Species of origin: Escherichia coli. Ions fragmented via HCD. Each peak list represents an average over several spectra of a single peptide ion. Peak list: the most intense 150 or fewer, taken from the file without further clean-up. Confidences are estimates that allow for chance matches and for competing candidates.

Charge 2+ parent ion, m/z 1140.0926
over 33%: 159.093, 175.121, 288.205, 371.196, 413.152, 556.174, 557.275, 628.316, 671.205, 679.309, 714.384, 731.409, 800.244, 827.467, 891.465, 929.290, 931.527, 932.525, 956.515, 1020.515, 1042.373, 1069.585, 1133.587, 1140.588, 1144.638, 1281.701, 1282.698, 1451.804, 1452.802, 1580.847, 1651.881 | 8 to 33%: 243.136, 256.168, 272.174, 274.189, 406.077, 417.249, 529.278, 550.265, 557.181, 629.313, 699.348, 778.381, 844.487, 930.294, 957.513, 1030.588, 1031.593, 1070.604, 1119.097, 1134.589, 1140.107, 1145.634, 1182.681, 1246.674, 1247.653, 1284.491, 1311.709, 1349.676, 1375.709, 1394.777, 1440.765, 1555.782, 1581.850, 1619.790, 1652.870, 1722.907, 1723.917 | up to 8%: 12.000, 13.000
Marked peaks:
* 175.121 = y1
* 288.205 = y2
* 417.249 = y3
* 731.409 = y6
* 844.487 = y7
* 931.527 = y8
* 1030.588 = y9
* 1144.638 = y10
* 1281.701 = y11
* 1394.777 = y12
* 1451.804 = y13
* 1580.847 = y14
* 1651.881 = y15
* 1722.907 = y16
* 256.168 = b2
* 371.196 = b3
* 557.275 = b4
* 628.316 = b5
* 699.348 = b6
* 714.384 = y6-NH3
* 827.467 = y7-NH3
* 529.278 = a4
* 1140.107 = precursor²⁺
* 243.136 = int. EL
* 159.093 = imm W
* 629.313 = b5 iso1
* 932.525 = y8 iso1
* 1031.593 = y9 iso1
* 1145.634 = y10 iso1
* 1282.698 = y11 iso1
* 1452.802 = y13 iso1
* 1581.850 = y14 iso1
* 1652.870 = y15 iso1
* 1723.917 = y16 iso1
Match: [Carbamyl]-VLDWAAEGLHNVSISQVELR (prob. 99%)
Monoisotopic mass: 2278.1706 Da | Taxon: Escherichia coli | Residues whose order the peaks leave open: V1-L2, S15-V17